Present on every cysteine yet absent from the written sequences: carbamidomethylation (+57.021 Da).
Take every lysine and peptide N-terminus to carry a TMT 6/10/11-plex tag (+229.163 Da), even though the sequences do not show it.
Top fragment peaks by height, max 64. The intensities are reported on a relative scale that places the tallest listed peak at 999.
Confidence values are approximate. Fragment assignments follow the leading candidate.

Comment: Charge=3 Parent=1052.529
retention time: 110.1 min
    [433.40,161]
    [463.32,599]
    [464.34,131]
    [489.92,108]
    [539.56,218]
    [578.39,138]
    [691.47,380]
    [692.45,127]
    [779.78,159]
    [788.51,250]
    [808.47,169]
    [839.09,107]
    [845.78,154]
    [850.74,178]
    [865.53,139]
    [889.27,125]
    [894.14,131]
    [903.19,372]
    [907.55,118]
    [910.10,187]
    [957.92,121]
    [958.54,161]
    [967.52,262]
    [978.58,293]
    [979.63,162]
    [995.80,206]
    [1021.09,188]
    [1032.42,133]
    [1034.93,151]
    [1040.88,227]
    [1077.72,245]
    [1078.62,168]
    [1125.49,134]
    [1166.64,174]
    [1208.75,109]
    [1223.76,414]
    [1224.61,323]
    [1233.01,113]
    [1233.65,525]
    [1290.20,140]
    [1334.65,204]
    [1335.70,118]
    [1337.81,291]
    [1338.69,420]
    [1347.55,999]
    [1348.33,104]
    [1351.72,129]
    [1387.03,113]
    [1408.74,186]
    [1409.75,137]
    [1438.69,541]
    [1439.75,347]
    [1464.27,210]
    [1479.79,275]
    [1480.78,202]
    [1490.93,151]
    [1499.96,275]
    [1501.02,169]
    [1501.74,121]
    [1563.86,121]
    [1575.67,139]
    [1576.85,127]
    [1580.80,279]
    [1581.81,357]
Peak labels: y2 463.32 | y2+i 464.34 | y3 578.39 | y4 691.47 | y4+i 692.45 | y13(2+) 788.51 | b6 808.47 | y14(2+) 839.09 | b7 865.53 | b16-H2O(2+) 894.14 | b16(2+) 903.19 | y6 907.55 | y16(2+) 910.10 | b8 978.58 | b8+i 979.63 | b18(2+) 995.80 | b9 1077.72 | b9+i 1078.62 | y9 1166.64 | b10 1208.75 | y10 1223.76 | y10+i 1224.61 | b23(2+) 1233.01 | y11-NH3 1334.65 | y11-NH3+i 1335.70 | b11 1337.81 | b25(2+) 1347.55 | y11 1351.72 | y25(2+) 1387.03 | b12 1408.74 | b12+i 1409.75 | y12 1438.69 | y12+i 1439.75 | b13 1479.79 | b13+i 1480.78 | b14-NH3 1563.86 | y13 1575.67 | y13+i 1576.85 | b14 1580.80
Rank 1: PGPQAQGLVMEAATHSQGDGSTDLDSK
Confidence: 99%
Monoisotopic mass: 3154.5607 Da | Intensity explained: 65% | Backbone bonds with an ion: 18 of 26 | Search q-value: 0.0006

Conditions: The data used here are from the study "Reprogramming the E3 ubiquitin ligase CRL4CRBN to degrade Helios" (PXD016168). The sample originates from Homo sapiens. Sample details: run type: fraction series; strain: Jurkat; material: cells; health: T-cell acute lymphoblastic leukemia cell line; time: 4 hours; tmt channels: vehicle (DMSO) x3, ALV1 1 µM, ALV2 1 µM; fraction: 7. Enzyme used for proteolysis: trypsin. For these measurements the instrument was Orbitrap Fusion Lumos and fragmentation was done by CID. MS2 resolution: low (0.5 m/z tolerance).